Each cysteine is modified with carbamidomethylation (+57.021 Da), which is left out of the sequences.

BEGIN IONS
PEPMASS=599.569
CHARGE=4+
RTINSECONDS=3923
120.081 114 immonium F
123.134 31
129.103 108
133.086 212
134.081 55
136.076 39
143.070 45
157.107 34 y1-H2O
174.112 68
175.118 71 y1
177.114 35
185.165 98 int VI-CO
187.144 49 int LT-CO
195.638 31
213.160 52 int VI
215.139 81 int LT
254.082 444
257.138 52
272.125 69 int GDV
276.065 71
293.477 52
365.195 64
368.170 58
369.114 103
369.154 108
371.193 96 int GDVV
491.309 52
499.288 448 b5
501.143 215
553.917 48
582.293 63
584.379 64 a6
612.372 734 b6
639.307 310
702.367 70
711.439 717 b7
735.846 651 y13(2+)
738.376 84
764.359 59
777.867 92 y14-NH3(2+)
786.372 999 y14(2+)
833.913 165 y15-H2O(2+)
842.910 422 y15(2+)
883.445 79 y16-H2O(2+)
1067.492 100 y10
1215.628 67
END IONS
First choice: KGDVVIVLTGW(+3.99)RPGSGFTNTMR [very low, 35%] or another sequence or form [moderate, 65%]
Measured neutral mass: 2394.247 Da

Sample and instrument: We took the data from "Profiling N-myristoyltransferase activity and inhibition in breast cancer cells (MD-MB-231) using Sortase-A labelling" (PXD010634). Sample origin: Homo sapiens. Conditions of this sample: strain: MDA-MB-231; material: cell lysate; treatment: IMP-1088 (NMT inhibitor); dose: 100 nM; time: 24 h; medium: low-glucose DMEM with 10% FBS; extract: no SrtA control, biotin peptide enrichment. Protease for the digest: trypsin. Mass spectrometer Q Exactive, fragmentation HCD.